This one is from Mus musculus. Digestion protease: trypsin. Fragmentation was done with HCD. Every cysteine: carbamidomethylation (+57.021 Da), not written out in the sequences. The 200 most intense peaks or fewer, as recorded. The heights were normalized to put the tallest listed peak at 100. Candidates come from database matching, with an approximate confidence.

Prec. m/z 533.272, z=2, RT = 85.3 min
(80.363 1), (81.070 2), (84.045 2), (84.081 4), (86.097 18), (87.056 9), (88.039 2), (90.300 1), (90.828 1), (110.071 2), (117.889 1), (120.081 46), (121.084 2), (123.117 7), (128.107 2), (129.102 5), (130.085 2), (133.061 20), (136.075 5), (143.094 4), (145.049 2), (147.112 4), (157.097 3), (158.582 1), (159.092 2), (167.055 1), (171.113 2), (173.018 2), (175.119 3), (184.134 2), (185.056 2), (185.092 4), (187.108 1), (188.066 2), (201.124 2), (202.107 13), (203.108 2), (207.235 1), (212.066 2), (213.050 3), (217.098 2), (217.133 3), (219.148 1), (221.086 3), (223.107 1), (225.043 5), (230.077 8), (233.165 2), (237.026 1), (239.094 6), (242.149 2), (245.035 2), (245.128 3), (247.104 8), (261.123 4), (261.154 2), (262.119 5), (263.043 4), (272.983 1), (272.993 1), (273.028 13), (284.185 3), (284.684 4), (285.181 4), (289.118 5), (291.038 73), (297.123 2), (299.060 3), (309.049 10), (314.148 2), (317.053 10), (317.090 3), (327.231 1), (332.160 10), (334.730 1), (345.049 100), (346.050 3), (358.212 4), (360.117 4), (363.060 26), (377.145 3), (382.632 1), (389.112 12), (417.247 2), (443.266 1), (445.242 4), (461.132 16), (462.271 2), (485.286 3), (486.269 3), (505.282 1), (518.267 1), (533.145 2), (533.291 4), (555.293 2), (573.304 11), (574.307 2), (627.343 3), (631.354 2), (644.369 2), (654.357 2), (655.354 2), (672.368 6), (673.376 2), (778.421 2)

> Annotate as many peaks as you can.
133.061 y1; 247.104 y2; 185.092 b2; 332.160 b3; 445.242 b4; 573.304 b5; 672.368 b6; 230.077 y2-NH3; 377.145 y3-NH3; 314.148 b3-H2O; 555.293 b5-H2O; 654.357 b6-H2O; 157.097 a2; 417.247 a4; 358.212 PFL internal; 486.269 PFLQ internal; 84.045 imm Q-NH3; 86.097 imm L/I; 87.056 imm N; 120.081 imm F; 121.084 imm F M+1; 574.307 b5 M+1; 673.376 b6 M+1

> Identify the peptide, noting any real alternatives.
SPFLQVFNN [99%]

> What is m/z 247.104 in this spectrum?
m/z: 247.104 | Ion: y2 | Description: the last 2 residues (NN), charge 1+

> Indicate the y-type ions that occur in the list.
y1 and y2.

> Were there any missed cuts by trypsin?
Missed sites: 0.

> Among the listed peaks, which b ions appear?
b2, b3, b4, b5 and b6.